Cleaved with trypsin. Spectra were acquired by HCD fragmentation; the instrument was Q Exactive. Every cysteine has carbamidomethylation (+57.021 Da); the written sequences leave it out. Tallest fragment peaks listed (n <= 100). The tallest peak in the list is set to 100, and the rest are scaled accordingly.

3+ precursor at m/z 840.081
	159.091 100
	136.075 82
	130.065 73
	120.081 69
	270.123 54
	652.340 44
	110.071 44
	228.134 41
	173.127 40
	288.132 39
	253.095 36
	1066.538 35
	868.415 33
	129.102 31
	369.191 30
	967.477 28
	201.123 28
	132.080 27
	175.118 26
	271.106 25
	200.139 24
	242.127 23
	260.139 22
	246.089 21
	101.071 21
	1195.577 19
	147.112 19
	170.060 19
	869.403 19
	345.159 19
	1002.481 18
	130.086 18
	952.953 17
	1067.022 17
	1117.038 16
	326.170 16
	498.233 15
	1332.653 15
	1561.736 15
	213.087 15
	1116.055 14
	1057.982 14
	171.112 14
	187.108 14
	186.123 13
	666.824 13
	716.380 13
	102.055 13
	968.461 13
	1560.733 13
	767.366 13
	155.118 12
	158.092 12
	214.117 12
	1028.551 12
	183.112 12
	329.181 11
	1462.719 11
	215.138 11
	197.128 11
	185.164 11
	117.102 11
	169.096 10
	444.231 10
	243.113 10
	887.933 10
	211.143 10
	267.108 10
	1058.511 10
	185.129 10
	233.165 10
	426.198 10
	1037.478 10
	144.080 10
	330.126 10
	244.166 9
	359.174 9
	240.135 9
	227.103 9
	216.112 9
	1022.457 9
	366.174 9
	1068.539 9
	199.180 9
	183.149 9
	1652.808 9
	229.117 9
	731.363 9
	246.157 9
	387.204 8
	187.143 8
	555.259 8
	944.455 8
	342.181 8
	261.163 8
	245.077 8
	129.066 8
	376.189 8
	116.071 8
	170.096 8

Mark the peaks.
- imm Q, 101.071
- imm E, 102.055
- imm H, 110.071
- imm Y, 136.075
- y1-NH3, 158.092
- imm W, 159.091
- y1, 175.118
- a2, 260.139
- b2-H2O, 270.123
- b2, 288.132
- int(TVQ), 329.181
- int(VMN), 345.159
- y3-NH3, 359.174
- int(VEH), 366.174
- b3-H2O, 369.191
- y3, 376.189
- b3, 387.204
- y7-NH3^2, 426.198
- b4-NH3, 498.233
- y5, 652.340
- y11^2, 666.824
- y12^2, 731.363
- y6, 767.366
- y7, 868.415
- y16-NH3^2, 944.455
- y16^2, 952.953
- y8, 967.477
- y17^2, 1002.481
- y9, 1066.538
- y19^2, 1116.055
- y10, 1195.577
- y11, 1332.653
- y13, 1560.733
- y13 iso1, 1561.736

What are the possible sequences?
WTVQVMNVVEHEVVTDYLNSR [very high]

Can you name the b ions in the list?
b2 and b3.